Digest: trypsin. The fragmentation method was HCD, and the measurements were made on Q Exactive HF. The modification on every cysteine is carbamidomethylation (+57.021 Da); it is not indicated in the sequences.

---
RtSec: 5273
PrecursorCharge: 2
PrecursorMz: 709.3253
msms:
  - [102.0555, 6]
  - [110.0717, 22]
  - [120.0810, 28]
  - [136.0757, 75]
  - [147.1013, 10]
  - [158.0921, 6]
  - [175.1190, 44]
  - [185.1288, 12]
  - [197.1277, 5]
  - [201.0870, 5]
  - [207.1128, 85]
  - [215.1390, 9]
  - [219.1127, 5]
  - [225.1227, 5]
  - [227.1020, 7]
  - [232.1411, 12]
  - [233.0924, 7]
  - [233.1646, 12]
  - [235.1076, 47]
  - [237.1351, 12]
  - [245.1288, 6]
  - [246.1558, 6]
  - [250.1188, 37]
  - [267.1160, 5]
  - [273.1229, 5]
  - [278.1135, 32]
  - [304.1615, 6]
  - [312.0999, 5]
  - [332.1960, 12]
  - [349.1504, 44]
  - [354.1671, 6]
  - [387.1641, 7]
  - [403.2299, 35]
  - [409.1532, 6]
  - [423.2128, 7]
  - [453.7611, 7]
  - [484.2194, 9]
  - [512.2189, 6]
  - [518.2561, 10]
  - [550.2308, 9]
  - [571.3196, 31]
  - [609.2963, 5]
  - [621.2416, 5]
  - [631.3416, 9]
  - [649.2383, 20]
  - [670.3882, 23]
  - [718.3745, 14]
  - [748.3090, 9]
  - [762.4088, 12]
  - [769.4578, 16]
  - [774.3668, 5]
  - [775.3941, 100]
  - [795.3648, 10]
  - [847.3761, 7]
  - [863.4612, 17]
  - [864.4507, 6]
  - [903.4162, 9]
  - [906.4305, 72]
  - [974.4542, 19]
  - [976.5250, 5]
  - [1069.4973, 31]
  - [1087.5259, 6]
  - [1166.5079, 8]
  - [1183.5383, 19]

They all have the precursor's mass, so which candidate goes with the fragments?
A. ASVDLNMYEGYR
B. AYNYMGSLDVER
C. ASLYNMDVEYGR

B - AYNYMGSLDVER.

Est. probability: 0.99
Fragment matches: 102.0555 (Imm-E) | 136.0757 (Imm-Y) | 158.0921 (y1-NH3) | 175.1190 (y1) | 207.1128 (a2) | 235.1076 (b2) | 250.1188 (int YN-CO) | 278.1135 (int YN) | 304.1615 (y2) | 349.1504 (b3) | 403.2299 (y3) | 409.1532 (int NYM) | 484.2194 (a4) | 512.2189 (b4) | 518.2561 (y4) | 631.3416 (y5) | 718.3745 (y6) | 775.3941 (y7) | 906.4305 (y8) | 1069.4973 (y9) | 1166.5079 (y10-NH3) | 1183.5383 (y10)